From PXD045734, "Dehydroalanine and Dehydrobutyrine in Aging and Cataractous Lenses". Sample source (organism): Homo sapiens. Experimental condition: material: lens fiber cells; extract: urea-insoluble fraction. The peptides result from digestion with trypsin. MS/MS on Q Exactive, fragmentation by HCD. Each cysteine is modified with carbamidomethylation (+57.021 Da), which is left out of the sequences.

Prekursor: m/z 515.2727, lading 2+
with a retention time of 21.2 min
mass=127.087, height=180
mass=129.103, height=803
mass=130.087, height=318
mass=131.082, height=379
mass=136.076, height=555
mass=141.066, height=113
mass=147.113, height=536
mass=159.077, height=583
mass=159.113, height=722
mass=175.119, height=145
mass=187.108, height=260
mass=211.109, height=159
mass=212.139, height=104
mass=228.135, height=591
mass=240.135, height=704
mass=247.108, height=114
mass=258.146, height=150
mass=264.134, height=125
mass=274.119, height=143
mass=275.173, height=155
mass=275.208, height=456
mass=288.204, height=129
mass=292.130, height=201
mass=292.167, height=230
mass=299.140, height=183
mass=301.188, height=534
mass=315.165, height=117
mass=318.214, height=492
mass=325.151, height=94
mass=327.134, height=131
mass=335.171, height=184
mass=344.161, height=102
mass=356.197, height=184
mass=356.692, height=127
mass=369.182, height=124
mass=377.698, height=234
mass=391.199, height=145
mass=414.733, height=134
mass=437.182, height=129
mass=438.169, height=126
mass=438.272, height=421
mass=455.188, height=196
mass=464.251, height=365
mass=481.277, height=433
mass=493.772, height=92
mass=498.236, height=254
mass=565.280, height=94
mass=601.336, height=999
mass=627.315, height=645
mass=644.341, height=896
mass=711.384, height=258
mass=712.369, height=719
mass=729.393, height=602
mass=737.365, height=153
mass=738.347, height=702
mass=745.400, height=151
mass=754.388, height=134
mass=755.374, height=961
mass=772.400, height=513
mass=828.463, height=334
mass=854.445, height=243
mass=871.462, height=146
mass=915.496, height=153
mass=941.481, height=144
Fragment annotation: 147.11 = y1 | 318.21 = y2 | 481.28 = y3 | 644.34 = y4 | 772.40 = y5 | 871.46 = y6 | 159.08 = b2 | 258.15 = b3 | 129.10 = y1-H2O | 130.09 = y1-NH3 | 301.19 = y2-NH3 | 464.25 = y3-NH3 | 627.32 = y4-NH3 | 755.37 = y5-NH3 | 854.45 = y6-NH3 | 941.48 = y7-NH3 | 141.07 = b2-H2O | 240.14 = b3-H2O | 131.08 = a2 | 159.11 = internal SV-CO | 187.11 = internal SV | 228.14 = internal VQ | 264.13 = internal QY-CO | 292.13 = internal QY | 299.14 = internal YY-CO | 315.17 = internal SVQ | 327.13 = internal YY | 335.17 = internal YK[+43.0058] | 391.20 = internal VQY | 498.24 = internal YYK[+43.0058] | 136.08 = immonium Y
Match: ASVQYYK[+43.0058]K (90%)
Mods: carbamylation on K7
Formula: C47H72N12O14
Theoretical neutral mass: 1028.5291 Da
Precursor error: +1.7 ppm
Share of listed intensity explained: 61%
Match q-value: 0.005
Protein match: Lactase-like protein (LCTL, Q6UWM7)
Position in protein: 489-496
Measured neutral mass: 1028.531 Da
Order not shown by the fragments: A1-S2